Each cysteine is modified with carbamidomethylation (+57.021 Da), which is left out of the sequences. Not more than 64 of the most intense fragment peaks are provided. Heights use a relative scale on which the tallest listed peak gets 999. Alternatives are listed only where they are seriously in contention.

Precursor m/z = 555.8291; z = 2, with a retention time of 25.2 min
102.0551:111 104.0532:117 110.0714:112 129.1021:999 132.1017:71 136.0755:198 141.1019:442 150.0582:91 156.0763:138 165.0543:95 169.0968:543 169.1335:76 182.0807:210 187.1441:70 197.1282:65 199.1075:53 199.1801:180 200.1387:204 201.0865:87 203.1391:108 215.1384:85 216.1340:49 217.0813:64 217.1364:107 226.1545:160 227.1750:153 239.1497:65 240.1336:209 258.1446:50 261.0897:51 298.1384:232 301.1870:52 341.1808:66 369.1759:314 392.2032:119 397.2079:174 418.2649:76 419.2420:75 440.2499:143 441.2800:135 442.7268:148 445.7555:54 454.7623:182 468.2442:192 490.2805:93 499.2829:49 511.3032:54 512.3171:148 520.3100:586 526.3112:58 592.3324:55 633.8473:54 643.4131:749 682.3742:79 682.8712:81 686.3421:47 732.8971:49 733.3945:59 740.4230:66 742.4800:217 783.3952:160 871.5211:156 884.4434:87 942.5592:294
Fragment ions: 132.1017 is y1 +L, 203.1391 is y2 +A, 418.2649 is y4 +SK, 643.4131 is y6 +PK, 742.4800 is y7 +V, 871.5211 is y8 +E, 942.5592 is y9 +A, 520.3100 is y10++ +P, 169.0968 is b2 +AP, 240.1336 is b3 +A, 369.1759 is b4 +E, 468.2442 is b5 +V, 454.7623 is b9++, 490.2805 is b10++ +A, 511.3032 is y10-H2O++, 445.7555 is b9-H2O++, 141.1019 is a2, 341.1808 is a4, 440.2499 is a5, 169.1335 is int. VP-CO, 197.1282 is int. VP, 200.1387 is int. KA, 201.0865 is int. AE, 216.1340 is int. KS, 226.1545 is int. PK, 298.1384 is int. PAE, 397.2079 is int. PAEV, 441.2800 is int. PKSK, 512.3171 is int. PKSKA, 102.0551 is immonium E
Suggested sequence: APAEVPKSKAL
ID confidence: near certain, 99%
PTMs: none
Formula: C50H87N13O15
Calculated monoisotopic mass: 1109.6445 Da

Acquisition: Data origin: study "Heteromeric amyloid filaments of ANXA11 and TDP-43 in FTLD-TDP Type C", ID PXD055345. Biological source: Homo sapiens. The sample: material: prefrontal cortex, sarkosyl-insoluble filament extract; clinical group: FTLD-TDP type C; extract: sarkosyl-insoluble, chymotrypsin digest; fraction: 1. Cleaved with chymotrypsin. MS/MS on Q Exactive Plus, fragmentation by HCD.